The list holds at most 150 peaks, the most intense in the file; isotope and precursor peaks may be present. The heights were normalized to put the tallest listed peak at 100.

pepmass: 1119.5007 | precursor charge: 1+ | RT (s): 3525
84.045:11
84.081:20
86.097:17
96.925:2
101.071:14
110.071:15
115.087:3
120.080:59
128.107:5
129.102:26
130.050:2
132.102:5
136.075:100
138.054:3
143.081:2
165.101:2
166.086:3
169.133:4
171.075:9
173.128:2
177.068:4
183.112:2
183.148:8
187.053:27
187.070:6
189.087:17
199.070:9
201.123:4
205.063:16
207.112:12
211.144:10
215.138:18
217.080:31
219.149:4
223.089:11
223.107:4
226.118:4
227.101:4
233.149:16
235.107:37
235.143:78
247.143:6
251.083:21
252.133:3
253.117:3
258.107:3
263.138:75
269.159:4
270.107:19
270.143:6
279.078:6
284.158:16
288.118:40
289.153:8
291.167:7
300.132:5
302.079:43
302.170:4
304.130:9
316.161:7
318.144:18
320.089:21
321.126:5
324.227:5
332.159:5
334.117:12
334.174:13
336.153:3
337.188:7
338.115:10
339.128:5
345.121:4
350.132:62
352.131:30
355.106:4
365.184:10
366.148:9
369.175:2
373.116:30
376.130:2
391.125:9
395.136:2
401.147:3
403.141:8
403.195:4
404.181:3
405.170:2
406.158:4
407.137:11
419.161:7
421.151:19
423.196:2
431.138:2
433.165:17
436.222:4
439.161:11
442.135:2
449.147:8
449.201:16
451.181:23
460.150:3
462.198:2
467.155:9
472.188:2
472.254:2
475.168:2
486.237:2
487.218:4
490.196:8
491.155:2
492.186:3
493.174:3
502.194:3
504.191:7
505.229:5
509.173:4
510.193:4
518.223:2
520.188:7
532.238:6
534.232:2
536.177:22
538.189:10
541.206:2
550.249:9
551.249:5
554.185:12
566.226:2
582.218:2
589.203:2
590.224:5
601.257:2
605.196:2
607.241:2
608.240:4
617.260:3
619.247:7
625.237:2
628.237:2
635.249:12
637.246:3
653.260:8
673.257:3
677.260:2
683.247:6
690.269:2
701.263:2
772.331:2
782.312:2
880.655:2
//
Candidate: VYADTCFSTI
Confidence: 99%
Alternatives: nothing close
Calculated monoisotopic mass: 1118.4954 Da
Backbone bonds with an ion: 7 of 9
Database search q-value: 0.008
Protein: E3 ubiquitin-protein ligase FANCL (FANCL, Q9NW38)
Measured neutral mass: 1118.493 Da
Peak labels: 136.075: imm. Y; 235.143: a2; 263.138: b2; 350.132: int YAD; 120.080: imm. F; 302.079: int DTC-H2O; 288.118: int ADT; 352.131: int TCF; 451.181: int YADT; 320.089: int DTC; 270.107: int ADT-H2O; 215.138: y2-H2O; 318.144: int FST-H2O; 86.097: imm. L/I; 233.149: y2; 449.201: b4; 334.174: b3; 635.249: b6-H2O; 439.161: int TCFS; 338.115: int CFS; 467.155: int DTCF; 391.125: int ADTC; 550.249: b5; 653.260: b6; 532.238: b5-H2O; 132.102: y1; 551.249: b5 isotope; 302.170: y3-H2O; 336.153: int FST; 782.312: b7-H2O

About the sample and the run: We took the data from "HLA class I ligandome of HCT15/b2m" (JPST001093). Source species: Homo sapiens. HLA class I complexes immunoprecipitated from cells with W6/32 antibody; bound peptides eluted and analysed by LC-MS/MS on a Q Exactive. Was there a digestion step? No, the peptides were measured without protease treatment. MS used: Q Exactive.